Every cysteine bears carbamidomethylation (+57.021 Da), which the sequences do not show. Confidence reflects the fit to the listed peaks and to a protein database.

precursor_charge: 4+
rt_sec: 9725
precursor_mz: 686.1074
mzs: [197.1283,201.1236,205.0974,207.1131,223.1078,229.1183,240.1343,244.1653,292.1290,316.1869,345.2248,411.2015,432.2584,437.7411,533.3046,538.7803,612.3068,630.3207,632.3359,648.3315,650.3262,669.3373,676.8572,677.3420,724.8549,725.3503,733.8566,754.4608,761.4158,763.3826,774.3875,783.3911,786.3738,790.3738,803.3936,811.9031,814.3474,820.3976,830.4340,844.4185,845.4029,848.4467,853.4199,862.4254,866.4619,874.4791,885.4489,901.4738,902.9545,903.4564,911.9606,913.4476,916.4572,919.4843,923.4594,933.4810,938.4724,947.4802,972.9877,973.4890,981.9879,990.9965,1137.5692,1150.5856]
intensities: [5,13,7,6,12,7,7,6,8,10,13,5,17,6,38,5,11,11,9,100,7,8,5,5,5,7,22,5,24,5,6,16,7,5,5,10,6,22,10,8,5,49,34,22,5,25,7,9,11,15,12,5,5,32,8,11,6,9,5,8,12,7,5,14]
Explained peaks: 201.1236 internal-TV | 229.1183 internal-EV | 345.2248 y(3) | 432.2584 y(4) | 437.7411 b(7) 2+ | 533.3046 y(5) | 538.7803 b(8) 2+ | 630.3207 y(6)-H2O | 648.3315 y(6) | 669.3373 b(10) 2+ | 724.8549 b(11)-H2O 2+ | 725.3503 b(11)-NH3 2+ | 733.8566 b(11) 2+ | 761.4158 y(7) | 774.3875 b(12)-H2O 2+ | 783.3911 b(12) 2+ | 803.3936 b(13)-NH3 2+ | 811.9031 b(13) 2+ | 830.4340 y(8)-H2O | 848.4467 y(8) | 853.4199 b(14)-H2O 2+ | 862.4254 b(14) 2+ | 874.4791 b(7) | 901.4738 y(9)-H2O | 902.9545 b(15)-H2O 2+ | 903.4564 b(15)-H2O 2+ M+1 | 911.9606 b(15) 2+ | 919.4843 y(9) | 938.4724 b(16)-H2O 2+ | 947.4802 b(16) 2+ | 981.9879 b(17)-H2O 2+ | 990.9965 b(17) 2+
Ranking:
1) IKRPESYW(+15.99)FNEVGTVASIDTSGIR, probability 0.90
Elemental formula: C122H189N33O39 | Calculated mass: 2740.3820 Da | Error: +6.7 ppm | Intensity explained: 70% | Cleavages seen: 14 of 23 | Stretches of unproven order: I1-Y7, F9-N10, G22-R24

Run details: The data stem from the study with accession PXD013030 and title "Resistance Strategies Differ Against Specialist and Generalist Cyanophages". Sample conditions: organism: Synechococcus; treatment: cyanophage infection. The proteins were cleaved with trypsin. Which instrument and fragmentation? Q Exactive and HCD.